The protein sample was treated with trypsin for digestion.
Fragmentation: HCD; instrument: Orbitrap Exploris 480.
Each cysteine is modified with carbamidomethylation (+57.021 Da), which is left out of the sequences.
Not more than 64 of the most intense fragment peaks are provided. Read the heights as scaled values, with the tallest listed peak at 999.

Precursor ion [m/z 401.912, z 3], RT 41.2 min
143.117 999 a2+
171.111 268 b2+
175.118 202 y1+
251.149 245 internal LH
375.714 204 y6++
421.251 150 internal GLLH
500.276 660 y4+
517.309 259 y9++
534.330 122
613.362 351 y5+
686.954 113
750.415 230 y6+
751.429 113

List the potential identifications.
AVGLLHLPLDR [0.99]

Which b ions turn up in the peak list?
b2.